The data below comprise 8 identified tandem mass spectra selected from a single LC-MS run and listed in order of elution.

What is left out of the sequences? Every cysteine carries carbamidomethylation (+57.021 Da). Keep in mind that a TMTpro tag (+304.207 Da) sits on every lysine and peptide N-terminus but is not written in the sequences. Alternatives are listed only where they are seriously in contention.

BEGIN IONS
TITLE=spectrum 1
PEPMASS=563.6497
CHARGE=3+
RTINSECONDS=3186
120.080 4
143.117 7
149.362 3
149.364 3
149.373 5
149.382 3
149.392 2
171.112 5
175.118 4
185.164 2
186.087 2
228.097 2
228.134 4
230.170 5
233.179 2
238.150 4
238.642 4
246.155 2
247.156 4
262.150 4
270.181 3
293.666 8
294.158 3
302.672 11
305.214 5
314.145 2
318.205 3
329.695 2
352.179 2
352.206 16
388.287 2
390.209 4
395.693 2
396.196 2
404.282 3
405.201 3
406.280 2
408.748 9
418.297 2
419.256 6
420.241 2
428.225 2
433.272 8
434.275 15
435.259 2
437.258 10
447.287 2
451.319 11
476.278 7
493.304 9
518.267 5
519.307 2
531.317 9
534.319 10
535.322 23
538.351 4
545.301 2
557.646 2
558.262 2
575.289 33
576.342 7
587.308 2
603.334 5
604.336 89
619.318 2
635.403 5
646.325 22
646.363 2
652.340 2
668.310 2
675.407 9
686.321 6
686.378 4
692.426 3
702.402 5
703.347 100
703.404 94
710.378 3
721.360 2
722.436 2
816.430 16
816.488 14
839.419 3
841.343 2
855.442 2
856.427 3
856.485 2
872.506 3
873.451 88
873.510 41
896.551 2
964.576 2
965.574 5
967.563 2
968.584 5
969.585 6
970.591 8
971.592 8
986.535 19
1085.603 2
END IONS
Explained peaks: y1 = 175.118, y2 = 262.150, y3 = 390.209, y4 = 518.267, y5 = 575.289, y6 = 646.325, y7 = 703.347, y7++ = 352.179, y8 = 816.430, y9 = 873.451, y10 = 986.535, y11 = 1085.603, b1 = 419.256, b2 = 476.278, b3 = 604.336, b4 = 703.404, b5 = 816.488, b6 = 873.510, y5-NH3 = 558.262, y7-NH3 = 686.321, y9-H2O = 855.442, y9-NH3 = 856.427, y9-H2O++ = 428.225, b3-NH3 = 587.308, b4-NH3 = 686.378, b6-NH3 = 856.485, b7-H2O = 968.584, a3 = 576.342, a4 = 675.407, p-H2O+++ = 557.646, IG-CO internal = 143.117, IG internal = 171.112, GQ internal = 186.087, QV internal = 228.134, VIG internal = 270.181, GQQ internal = 314.145, cleaved tag = 305.214, b7-H2O isotope = 969.585
First choice: NGQVIGIGAGQQSR
ID confidence: 0.99
Modified residues: only the fixed ones
Chemical formula: C64[13C]7H122N22[15N]2O23
Precursor error: -1.0 ppm
Species: Homo sapiens
Residues whose order the peaks leave open: none

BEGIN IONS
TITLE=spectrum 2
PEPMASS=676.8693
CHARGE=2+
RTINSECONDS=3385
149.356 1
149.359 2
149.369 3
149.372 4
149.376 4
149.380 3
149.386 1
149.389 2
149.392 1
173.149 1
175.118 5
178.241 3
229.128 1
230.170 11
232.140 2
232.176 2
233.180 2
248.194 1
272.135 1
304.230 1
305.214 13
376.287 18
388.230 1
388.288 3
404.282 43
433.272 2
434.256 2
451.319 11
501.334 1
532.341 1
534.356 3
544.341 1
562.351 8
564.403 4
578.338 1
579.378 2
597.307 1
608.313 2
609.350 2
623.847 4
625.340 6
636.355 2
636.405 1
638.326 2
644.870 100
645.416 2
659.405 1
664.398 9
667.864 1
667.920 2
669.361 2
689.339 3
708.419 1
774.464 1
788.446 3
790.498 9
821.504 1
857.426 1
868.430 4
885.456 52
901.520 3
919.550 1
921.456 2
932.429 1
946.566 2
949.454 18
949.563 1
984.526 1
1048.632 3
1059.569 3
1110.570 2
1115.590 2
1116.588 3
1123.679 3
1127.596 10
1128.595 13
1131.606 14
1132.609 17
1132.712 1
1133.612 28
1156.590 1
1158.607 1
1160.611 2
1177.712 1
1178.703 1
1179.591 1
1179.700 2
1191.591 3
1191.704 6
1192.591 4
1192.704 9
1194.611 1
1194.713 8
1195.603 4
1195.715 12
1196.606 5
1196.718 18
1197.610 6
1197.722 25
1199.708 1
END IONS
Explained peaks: y1 = 175.118, y3 = 388.230, y6 = 689.339, y8 = 949.454, b1 = 404.282, b2 = 501.334, b3 = 664.398, y2-NH3 = 272.135, y6-CH4SO = 625.340, y8-CH4SO = 885.456, y8-NH3 = 932.429, b8-H2O = 1160.611, a1 = 376.287, a3 = 636.405, p-CH4SO++ = 644.870, p-H2O++ = 667.864, cleaved tag = 305.214
First choice: VPYPGM[+15.9949]VNR
ID confidence: 0.95
Modified residues: oxidation on M6
Chemical formula: C54[13C]7H98N14[15N]2O16S
Precursor error: -0.2 ppm
Residues whose order the peaks leave open: P4-M6, V7-N8

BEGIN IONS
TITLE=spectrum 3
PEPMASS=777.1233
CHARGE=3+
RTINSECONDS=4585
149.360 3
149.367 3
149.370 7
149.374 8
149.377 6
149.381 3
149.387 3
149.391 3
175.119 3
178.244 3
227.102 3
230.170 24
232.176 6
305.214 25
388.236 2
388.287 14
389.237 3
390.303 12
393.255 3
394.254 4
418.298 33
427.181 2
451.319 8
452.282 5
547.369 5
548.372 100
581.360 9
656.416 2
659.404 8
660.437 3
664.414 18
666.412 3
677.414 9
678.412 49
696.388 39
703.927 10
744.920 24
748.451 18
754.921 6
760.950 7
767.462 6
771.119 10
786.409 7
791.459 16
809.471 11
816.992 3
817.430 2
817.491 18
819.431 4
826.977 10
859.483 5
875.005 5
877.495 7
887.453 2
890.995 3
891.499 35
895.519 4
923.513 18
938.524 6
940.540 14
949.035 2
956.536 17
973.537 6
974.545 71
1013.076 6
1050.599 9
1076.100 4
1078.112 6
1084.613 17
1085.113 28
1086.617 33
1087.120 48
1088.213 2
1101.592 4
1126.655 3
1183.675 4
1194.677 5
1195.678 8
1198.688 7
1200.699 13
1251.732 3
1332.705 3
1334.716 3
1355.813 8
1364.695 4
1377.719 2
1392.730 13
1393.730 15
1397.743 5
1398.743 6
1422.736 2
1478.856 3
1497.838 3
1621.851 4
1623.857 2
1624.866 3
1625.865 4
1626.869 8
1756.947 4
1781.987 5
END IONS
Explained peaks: y1 = 451.319, y2 = 548.372, y3 = 677.414, y4 = 748.451, y5 = 877.495, y6 = 974.545, y7++ = 703.927, y8++ = 760.950, y9++ = 817.491, y10++ = 875.005, y11++ = 956.536, b1 = 418.298, b2 = 581.360, b3 = 696.388, b4 = 809.471, b5 = 923.513, b6 = 1355.813, b6++ = 678.412, b8++ = 791.459, b9++ = 826.977, b10 = 1781.987, b10++ = 891.499, y3-H2O = 659.404, y5-H2O = 859.483, a1 = 390.303, a5 = 895.519, p-H2O+++ = 771.119, PE internal = 227.102, PEAE internal = 427.181, LNK internal = 660.437, cleaved tag = 305.214
First choice: IYDLNKPEAEPK
ID confidence: 0.99
Modified residues: only the fixed ones
Chemical formula: C88[13C]21H176N18[15N]6O30
Precursor error: -1.3 ppm
Species: Homo sapiens
Residues whose order the peaks leave open: none

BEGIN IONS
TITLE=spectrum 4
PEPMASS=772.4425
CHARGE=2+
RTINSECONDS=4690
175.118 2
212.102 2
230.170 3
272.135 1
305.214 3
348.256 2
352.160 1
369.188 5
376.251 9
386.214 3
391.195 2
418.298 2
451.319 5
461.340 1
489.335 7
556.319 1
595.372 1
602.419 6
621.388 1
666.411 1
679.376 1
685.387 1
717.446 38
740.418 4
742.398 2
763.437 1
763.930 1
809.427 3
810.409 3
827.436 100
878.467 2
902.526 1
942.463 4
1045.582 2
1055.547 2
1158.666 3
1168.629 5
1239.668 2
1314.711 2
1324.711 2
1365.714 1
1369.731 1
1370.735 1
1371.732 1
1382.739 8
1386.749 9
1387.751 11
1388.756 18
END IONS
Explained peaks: y1 = 175.118, y3 = 386.214, y5 = 556.319, y8 = 827.436, y9 = 942.463, y10 = 1055.547, y11 = 1168.629, b1 = 376.251, b2 = 489.335, b3 = 602.419, b4 = 717.446, b8 = 1045.582, b9 = 1158.666, y2-NH3 = 272.135, y3-NH3 = 369.188, y8-H2O = 809.427, y8-NH3 = 810.409, a1 = 348.256, a2 = 461.340, p-H2O++ = 763.437, p-NH3++ = 763.930, PN internal = 212.102, cleaved tag = 305.214
First choice: ALIDPSSGLPNR
ID confidence: 0.99
Modified residues: only the fixed ones
Chemical formula: C61[13C]7H115N17[15N]2O21
Precursor error: +0.9 ppm
Species: Homo sapiens
Residues whose order the peaks leave open: P5-S7, P10-N11

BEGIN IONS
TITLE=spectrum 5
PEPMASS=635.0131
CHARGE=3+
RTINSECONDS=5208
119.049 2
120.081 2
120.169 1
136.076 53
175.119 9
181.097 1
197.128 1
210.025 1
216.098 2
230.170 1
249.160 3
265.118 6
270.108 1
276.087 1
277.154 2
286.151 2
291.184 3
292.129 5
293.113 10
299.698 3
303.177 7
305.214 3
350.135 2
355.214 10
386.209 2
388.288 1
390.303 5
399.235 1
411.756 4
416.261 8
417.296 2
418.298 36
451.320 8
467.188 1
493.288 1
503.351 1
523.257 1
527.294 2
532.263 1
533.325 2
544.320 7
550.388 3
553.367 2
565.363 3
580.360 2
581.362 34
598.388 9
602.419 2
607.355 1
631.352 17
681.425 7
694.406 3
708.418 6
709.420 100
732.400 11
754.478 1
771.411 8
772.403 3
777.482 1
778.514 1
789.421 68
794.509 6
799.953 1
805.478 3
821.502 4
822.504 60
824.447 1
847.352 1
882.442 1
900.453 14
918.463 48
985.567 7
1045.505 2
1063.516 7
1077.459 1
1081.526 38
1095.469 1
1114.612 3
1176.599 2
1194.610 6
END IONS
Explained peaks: y1 = 175.119, y2 = 303.177, y3 = 416.261, y4 = 544.320, y5 = 631.352, y6 = 732.400, y7 = 789.421, y8 = 918.463, y9 = 1081.526, y10 = 1194.610, b1 = 418.298, b2 = 581.362, b3 = 709.420, b4 = 822.504, b5 = 985.567, b6 = 1114.612, y2-NH3 = 286.151, y3-NH3 = 399.235, y4-NH3 = 527.294, y7-H2O = 771.411, y7-H2O++ = 386.209, y8-H2O = 900.453, y9-H2O = 1063.516, y9-H2O++ = 532.263, y10-H2O = 1176.599, b4-NH3 = 805.478, a1 = 390.303, a2 = 553.367, a3 = 681.425, a4 = 794.509, SQ internal = 216.098, IY-CO internal = 249.160, YE-CO internal = 265.118, IY internal = 277.154, YQ internal = 292.129, YE internal = 293.113, YEG internal = 350.135, Imm-Y = 136.076, cleaved tag = 305.214
First choice: IYQIYEGTSQIQR
ID confidence: 0.99
Modified residues: only the fixed ones
Chemical formula: C79[13C]7H136N20[15N]2O26
Precursor error: +0.2 ppm
Species: Homo sapiens
Residues whose order the peaks leave open: none

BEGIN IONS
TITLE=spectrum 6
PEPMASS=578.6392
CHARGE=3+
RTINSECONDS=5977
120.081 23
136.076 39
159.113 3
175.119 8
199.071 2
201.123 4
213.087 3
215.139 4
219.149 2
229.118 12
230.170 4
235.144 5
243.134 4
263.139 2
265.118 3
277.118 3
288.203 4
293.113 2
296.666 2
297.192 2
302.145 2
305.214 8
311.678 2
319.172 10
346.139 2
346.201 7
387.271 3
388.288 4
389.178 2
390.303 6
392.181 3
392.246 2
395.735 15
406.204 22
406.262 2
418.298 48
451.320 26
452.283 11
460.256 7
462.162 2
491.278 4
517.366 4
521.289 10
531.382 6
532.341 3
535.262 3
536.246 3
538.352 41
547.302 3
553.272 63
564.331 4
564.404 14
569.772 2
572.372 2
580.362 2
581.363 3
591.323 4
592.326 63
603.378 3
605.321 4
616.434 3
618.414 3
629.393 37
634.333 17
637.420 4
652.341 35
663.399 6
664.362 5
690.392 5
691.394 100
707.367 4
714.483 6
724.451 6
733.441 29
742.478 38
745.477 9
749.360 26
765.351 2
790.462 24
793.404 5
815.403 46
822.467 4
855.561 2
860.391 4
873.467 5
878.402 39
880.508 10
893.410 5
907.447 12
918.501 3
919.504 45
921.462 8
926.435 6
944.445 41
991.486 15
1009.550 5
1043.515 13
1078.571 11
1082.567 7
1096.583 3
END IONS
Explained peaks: y1 = 175.119, y3 = 319.172, y4 = 406.204, y5 = 553.272, y6 = 652.341, y7 = 815.403, y8 = 944.445, y9 = 1043.515, b1 = 392.246, b2 = 521.289, b3 = 592.326, b4 = 691.394, b5 = 790.462, b6 = 919.504, b7 = 1082.567, y3-NH3 = 302.145, y4-NH3 = 389.178, y5-H2O = 535.262, y5-NH3 = 536.246, y6-H2O = 634.333, y8-H2O = 926.435, a3 = 564.331, a4 = 663.399, VE-CO internal = 201.123, VE internal = 229.118, YV-CO internal = 235.144, YV internal = 263.139, EY-CO internal = 265.118, EY internal = 293.113, VEY internal = 392.181, Imm-F = 120.081, Imm-Y = 136.076, cleaved tag = 305.214
First choice: SEAVVEYVFSGSR
ID confidence: 0.99
Modified residues: only the fixed ones
Chemical formula: C71[13C]7H121N17[15N]2O25
Precursor error: +0.1 ppm
Species: Homo sapiens
Residues whose order the peaks leave open: G11-S12

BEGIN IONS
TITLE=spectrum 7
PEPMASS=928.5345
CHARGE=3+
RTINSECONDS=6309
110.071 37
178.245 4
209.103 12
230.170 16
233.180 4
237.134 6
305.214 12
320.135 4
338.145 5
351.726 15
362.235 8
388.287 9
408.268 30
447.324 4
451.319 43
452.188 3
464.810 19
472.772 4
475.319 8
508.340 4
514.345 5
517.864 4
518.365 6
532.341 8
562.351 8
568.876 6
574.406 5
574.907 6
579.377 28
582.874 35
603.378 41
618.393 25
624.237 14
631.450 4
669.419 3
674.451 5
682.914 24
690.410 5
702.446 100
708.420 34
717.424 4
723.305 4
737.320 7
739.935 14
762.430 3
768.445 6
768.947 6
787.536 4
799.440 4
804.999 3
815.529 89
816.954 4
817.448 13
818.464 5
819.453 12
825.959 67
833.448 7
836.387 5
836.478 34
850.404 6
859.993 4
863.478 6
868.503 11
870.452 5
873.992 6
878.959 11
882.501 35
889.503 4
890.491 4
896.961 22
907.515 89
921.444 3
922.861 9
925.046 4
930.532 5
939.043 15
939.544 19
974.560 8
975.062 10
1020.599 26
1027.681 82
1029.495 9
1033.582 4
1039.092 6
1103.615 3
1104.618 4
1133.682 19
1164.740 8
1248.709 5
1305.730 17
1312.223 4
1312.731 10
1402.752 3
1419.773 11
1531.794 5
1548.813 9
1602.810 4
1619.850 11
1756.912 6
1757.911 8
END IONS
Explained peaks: y1 = 451.319, y2 = 579.377, y3 = 708.420, y4 = 836.478, y5 = 907.515, y6 = 1020.599, y7 = 1133.682, y8 = 1248.709, y9 = 1305.730, y10 = 1419.773, y11 = 1548.813, y12 = 1619.850, y13 = 1756.912, y13++ = 878.959, b1 = 362.235, b2 = 475.319, b3 = 532.341, b4 = 603.378, b5 = 702.446, b6 = 815.529, b8 = 1027.681, b9 = 1164.740, b9++ = 582.874, b10++ = 618.393, b11++ = 682.914, b12++ = 739.935, b13++ = 768.445, b14++ = 825.959, b15++ = 882.501, b16++ = 939.043, b17++ = 974.560, y2-NH3 = 562.351, y3-H2O = 690.410, y4-H2O = 818.464, y4-NH3 = 819.453, y5-H2O = 889.503, y5-NH3 = 890.491, y10-NH3 = 1402.752, y11-NH3 = 1531.794, y13-NH3++ = 870.452, b14-H2O++ = 816.954, b14-NH3++ = 817.448, b15-NH3++ = 873.992, b16-NH3++ = 930.532, a2 = 447.324, a5 = 674.451, a6 = 787.536, p-NH3+++ = 922.861, HA internal = 209.103, VH internal = 237.134, HAE-H2O internal = 320.135, HAE internal = 338.145, HAEN internal = 452.188, Imm-H = 110.071, cleaved tag = 305.214, b13++ isotope = 768.947, b16++ isotope = 939.544, b17++ isotope = 975.062, y13 isotope = 1757.911
First choice: GLGAVILVHAENGDLIAQEQK
ID confidence: 0.99
Modified residues: only the fixed ones
Chemical formula: C111[13C]14H209N29[15N]4O37
Precursor error: -0.8 ppm
Species: Homo sapiens
Residues whose order the peaks leave open: L7-V8

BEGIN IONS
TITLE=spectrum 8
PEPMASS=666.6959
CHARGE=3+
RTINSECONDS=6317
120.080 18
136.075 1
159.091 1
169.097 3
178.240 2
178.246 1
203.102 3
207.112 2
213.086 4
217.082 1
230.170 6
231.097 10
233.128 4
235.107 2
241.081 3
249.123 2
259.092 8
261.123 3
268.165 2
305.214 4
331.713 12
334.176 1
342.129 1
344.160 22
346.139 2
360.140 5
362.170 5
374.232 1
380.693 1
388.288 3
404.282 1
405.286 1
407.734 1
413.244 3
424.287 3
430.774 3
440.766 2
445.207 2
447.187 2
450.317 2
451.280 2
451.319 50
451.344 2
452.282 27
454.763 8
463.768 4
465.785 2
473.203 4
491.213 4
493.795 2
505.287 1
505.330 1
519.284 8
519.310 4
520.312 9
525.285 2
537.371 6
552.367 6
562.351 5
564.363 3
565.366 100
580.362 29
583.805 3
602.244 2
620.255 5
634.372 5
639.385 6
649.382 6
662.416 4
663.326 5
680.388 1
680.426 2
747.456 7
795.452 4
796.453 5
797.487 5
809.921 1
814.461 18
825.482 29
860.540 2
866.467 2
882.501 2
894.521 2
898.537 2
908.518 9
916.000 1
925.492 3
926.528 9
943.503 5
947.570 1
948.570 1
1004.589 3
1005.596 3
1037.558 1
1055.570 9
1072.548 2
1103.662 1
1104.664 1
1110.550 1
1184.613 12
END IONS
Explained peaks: y1 = 451.319, y2 = 580.362, y4 = 814.461, y4++ = 407.734, y5 = 943.503, y6 = 1072.548, b1 = 452.282, b2 = 565.366, b3 = 662.416, b4 = 825.482, b5 = 926.528, b6 = 1055.570, b7 = 1184.613, y2-H2O = 562.351, y3-H2O = 649.382, y4-H2O = 796.453, y5-H2O = 925.492, b5-H2O = 908.518, b6-H2O = 1037.558, a1 = 424.287, a2 = 537.371, a4 = 797.487, a5 = 898.537, TE-CO internal = 203.102, FS-CO internal = 207.112, TE-H2O internal = 213.086, SE internal = 217.082, TE internal = 231.097, PY-CO internal = 233.128, FS internal = 235.107, EE-H2O internal = 241.081, EE internal = 259.092, PY internal = 261.123, TEE-H2O internal = 342.129, PYT-H2O internal = 344.160, TEE internal = 360.140, PYT internal = 362.170, PYTE internal = 491.213, PYTEE internal = 620.255, Imm-F = 120.080, Imm-Y = 136.075, cleaved tag = 305.214
First choice: FIPYTEEFSEK
ID confidence: 0.99
Modified residues: only the fixed ones
Chemical formula: C82[13C]14H142N14[15N]4O27
Precursor error: +0.8 ppm
Species: Homo sapiens
Residues whose order the peaks leave open: F8-S9
Apparently also in the isolation window: TVELLSGVVDQTK (3+, m/z 666.40): b2 = 505.330, y2 = 552.367, b3 = 634.372, y3 = 680.426, b4 = 747.456, y4 = 795.452, b5 = 860.540, y5 = 894.521, b6 = 947.570, b7 = 1004.589, b8 = 1103.662

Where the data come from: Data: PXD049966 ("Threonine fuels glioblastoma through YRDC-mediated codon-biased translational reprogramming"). The sample originates from Homo sapiens. Cell pellets lysed in NP-40 buffer with protease and phosphatase inhibitors; 50 µg protein trypsin-digested, TMTpro labelled, fractionated, and analysed on an Orbitrap Fusion Lumos with MS2 acquisition. Sample details: strain: GSC456; material: glioblastoma stem cells; health: glioblastoma; fraction: 04. Proteolytic enzyme: trypsin. Acquisition details: instrument Orbitrap Fusion Lumos, fragmentation HCD.